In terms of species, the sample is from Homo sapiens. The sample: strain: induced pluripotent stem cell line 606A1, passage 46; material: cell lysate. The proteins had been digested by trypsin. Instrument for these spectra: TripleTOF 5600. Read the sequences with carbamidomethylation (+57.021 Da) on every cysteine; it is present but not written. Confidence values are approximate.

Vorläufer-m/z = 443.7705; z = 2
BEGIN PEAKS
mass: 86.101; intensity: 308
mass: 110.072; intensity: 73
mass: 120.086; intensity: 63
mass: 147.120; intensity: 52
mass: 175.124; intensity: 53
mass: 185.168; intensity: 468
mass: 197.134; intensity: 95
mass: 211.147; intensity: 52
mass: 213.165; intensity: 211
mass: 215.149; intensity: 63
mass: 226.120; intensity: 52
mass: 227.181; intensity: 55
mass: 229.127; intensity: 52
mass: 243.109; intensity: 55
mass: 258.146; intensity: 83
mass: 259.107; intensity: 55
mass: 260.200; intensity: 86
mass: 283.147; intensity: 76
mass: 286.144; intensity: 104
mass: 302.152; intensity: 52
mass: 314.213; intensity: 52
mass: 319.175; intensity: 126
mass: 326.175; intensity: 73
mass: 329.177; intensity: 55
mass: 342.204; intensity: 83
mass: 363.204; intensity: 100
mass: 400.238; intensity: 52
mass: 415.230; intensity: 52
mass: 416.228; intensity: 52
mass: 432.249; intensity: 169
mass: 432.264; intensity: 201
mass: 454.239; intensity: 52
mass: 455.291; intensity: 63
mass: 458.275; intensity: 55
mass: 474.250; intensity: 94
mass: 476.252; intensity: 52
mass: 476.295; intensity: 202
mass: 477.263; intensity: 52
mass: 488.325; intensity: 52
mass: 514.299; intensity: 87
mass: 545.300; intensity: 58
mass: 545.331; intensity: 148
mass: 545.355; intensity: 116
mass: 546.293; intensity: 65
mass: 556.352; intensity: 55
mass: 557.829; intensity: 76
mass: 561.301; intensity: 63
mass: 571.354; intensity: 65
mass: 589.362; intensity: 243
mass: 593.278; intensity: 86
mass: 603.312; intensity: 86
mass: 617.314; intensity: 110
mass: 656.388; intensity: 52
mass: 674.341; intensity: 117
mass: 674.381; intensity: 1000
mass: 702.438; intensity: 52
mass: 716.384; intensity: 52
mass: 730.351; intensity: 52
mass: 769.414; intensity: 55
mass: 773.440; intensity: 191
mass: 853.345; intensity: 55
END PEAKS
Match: LVEIIGSR [0.99]
Formula: C39H71N11O12 | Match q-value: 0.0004 | Residues the ladder does not order: G6-R8
Assigned peaks: 185.168 is a2, 213.165 is b2, 258.146 is int. IGS, 302.152 is y3-NH3, 314.213 is a3, 319.175 is y3, 329.177 is y6-NH3^2+, 342.204 is b3, 415.230 is y4-NH3, 432.264 is y4, 455.291 is b4, 545.331 is y5, 656.388 is y6-H2O, 674.381 is y6, 773.440 is y7